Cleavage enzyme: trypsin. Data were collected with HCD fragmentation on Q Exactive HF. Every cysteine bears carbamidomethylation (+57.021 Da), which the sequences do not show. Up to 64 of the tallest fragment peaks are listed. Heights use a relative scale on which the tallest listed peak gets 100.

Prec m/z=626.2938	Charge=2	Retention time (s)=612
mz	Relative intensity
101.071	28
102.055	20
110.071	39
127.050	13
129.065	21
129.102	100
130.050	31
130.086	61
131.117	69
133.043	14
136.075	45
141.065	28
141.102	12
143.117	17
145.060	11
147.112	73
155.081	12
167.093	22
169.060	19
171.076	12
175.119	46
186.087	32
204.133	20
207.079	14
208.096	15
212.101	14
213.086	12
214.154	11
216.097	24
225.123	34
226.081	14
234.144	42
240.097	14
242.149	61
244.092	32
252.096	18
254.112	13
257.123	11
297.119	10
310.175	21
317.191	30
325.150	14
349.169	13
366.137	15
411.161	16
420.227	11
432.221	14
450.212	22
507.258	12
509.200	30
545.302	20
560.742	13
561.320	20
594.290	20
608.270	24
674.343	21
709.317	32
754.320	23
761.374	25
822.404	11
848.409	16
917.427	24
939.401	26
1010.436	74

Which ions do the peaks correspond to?
147.112 -> y(1)+, 420.227 -> y(3)+, 507.258 -> y(4)+, 594.290 -> y(5)+, 754.320 -> y(6)+, 939.401 -> y(8)+, 1010.436 -> y(9)+, 242.149 -> b(2)+, 129.102 -> y(1)-H2O+, 130.086 -> y(1)-NH3+, 560.742 -> y(10)-H2O++, 225.123 -> b(2)-NH3+, 214.154 -> a(2)+, 257.123 -> int QAG, 101.071 -> Q immonium, 133.043 -> C(cam) immonium

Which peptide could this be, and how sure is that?
IQAGQCSSCLK
Match confidence: 99%

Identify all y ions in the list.
y1, y3, y4, y5, y6, y8 and y9.

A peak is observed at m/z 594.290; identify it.
The m/z 594.290 peak is y(5)+, meaning the last 5 residues (SSCLK), charge 1+.

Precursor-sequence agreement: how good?
The mass error is -1.4 ppm, as the calculated m/z is 626.2946.

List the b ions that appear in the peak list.
b2.